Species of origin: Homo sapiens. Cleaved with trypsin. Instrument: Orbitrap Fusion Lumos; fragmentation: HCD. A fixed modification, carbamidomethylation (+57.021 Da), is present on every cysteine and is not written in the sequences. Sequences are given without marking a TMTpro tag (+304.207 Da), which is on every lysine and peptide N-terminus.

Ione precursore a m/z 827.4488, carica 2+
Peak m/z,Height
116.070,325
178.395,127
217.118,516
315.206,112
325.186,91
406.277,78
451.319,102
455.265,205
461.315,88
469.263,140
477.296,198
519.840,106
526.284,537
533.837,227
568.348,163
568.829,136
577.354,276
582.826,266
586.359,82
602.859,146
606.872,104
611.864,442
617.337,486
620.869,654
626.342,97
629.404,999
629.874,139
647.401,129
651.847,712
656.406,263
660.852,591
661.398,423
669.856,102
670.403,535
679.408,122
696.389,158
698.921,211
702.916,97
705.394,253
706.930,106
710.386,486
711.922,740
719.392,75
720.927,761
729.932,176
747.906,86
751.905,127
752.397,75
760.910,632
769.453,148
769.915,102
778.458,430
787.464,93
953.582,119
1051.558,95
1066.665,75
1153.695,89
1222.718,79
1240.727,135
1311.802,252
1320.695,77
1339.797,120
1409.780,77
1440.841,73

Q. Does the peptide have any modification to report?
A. Yes, the peptide has phosphorylation on S3.

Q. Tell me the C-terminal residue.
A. Proline (P).

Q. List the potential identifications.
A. RVS[Phospho]PLNLSSVTP [99%]

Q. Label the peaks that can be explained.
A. y1 at 116.070, y2 at 217.118, b1 at 461.315, b6 at 1051.558, b6^2+ at 526.284, b7^2+ at 582.826, b8^2+ at 626.342, b9^2+ at 669.856, b10^2+ at 719.392, b11^2+ at 769.915, b3-H3PO4 at 629.404, b6-H3PO4 at 953.582, b6-H3PO4^2+ at 477.296, b7-H3PO4 at 1066.665, b7-H3PO4^2+ at 533.837, b8-H3PO4 at 1153.695, b8-H3PO4^2+ at 577.354, b8-H2O^2+ at 617.337, b9-H3PO4 at 1240.727, b9-H2O at 1320.695, b9-H3PO4^2+ at 620.869, b9-H2O^2+ at 660.852, b10-H3PO4 at 1339.797, b10-H3PO4^2+ at 670.403, b10-H2O^2+ at 710.386, b11-H3PO4 at 1440.841, b11-H3PO4^2+ at 720.927, b11-H2O^2+ at 760.910, p-H3PO4^2+ at 778.458, int PLN at 325.186

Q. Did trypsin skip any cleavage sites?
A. 1 in total, after R1.

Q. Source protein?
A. Cell division cycle protein 23 homolog (CDC23, Q9UJX2), residues 586 to 597.

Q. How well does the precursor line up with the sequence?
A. The theoretical value, m/z 827.4484, yields a relative error of +0.4 ppm.